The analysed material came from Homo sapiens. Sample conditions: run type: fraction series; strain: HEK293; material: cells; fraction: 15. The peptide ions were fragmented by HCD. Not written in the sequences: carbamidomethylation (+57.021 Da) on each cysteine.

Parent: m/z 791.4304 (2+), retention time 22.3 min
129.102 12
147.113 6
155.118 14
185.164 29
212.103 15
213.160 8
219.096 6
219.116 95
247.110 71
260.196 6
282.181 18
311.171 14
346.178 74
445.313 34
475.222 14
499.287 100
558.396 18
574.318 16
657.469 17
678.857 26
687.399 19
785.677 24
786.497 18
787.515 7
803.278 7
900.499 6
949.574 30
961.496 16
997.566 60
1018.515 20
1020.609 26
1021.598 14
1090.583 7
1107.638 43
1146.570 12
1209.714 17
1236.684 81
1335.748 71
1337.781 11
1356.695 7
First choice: M(ox)VVESAYEVIKLKG
Chance of being right: 0.99
Modified residues: oxidation on M1 | Molecular formula: C71H120N16O22S | Precursor error: -1.3 ppm | Share of listed intensity explained: 58% | Protein: L-lactate dehydrogenase B chain (LDHB, P07195) | Taxon: Homo sapiens | Residues whose order the peaks leave open: M1-V2, Y7-E8, K11-G14
Assignments: 185.164 internal-VI-28, 213.160 internal-VI, 219.116 a2, 247.110 b2, 282.181 b3-64, 346.178 b3, 445.313 y4, 475.222 b4, 558.396 y5, 657.469 y6, 949.574 y8, 1020.609 y9, 1107.638 y10, 1236.684 y11, 1335.748 y12